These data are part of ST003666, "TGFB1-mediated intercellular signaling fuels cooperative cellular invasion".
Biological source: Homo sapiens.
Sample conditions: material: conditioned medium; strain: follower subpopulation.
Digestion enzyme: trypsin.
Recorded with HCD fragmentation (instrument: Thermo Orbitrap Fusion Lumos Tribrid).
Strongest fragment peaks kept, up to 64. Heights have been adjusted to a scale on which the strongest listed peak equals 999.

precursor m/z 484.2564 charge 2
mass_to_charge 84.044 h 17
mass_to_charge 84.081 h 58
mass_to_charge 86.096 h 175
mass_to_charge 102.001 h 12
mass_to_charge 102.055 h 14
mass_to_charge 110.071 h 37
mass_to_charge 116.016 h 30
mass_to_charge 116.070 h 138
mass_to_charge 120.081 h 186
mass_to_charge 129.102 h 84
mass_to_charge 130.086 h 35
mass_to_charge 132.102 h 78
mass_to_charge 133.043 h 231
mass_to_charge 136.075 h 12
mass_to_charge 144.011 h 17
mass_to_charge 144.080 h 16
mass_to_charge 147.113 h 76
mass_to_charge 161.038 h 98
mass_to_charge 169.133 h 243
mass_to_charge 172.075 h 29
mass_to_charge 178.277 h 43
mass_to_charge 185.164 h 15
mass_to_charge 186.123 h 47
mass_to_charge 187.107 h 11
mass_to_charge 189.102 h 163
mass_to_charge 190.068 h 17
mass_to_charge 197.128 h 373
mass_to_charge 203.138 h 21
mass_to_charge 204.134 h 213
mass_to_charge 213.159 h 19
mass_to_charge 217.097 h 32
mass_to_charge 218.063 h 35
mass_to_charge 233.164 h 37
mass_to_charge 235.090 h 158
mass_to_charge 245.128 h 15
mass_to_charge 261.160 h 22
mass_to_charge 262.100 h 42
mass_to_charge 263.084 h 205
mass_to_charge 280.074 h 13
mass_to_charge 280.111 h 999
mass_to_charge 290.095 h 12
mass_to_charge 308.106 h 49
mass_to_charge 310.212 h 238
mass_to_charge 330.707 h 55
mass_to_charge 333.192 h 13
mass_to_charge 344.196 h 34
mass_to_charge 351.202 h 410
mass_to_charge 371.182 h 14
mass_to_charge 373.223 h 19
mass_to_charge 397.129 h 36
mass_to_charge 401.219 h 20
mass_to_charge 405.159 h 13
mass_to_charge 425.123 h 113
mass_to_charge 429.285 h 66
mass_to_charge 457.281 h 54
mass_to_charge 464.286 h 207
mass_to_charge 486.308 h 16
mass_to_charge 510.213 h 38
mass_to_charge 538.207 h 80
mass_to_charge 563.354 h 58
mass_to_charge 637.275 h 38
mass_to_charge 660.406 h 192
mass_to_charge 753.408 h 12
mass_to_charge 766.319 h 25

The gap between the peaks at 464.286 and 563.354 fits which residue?
A difference of 99.068 is observed; it matches valine (V), residue mass 99.068.

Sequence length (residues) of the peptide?
8 amino acid residues.

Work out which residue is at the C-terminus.
Lysine, symbol K.

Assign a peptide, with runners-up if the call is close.
C(cam)FPVIFGK
Confidence in the match: very strong

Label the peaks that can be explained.
147.113 [y1]; 204.134 [y2]; 351.202 [y3]; 464.286 [y4]; 563.354 [y5]; 660.406 [y6]; 330.707 [y6(2+)]; 308.106 [b2]; 405.159 [b3]; 129.102 [y1-H2O]; 130.086 [y1-NH3]; 186.123 [y2-H2O]; 187.107 [y2-NH3]; 333.192 [y3-H2O]; 290.095 [b2-H2O]; 133.043 [a1]; 280.111 [a2]; 169.133 [internal-PV-CO]; 185.164 [internal-VI-CO]; 197.128 [internal-PV]; 213.159 [internal-VI]; 233.164 [internal-IF-CO]; 245.128 [internal-FP]; 261.160 [internal-IF]; 310.212 [internal-PVI]; 344.196 [internal-FPV]; 457.281 [internal-FPVI]; 84.081 [imm. K-NH3]; 86.096 [imm. L/I]; 120.081 [imm. F]

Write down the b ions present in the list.
b2 and b3.

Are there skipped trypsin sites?
Zero missed sites.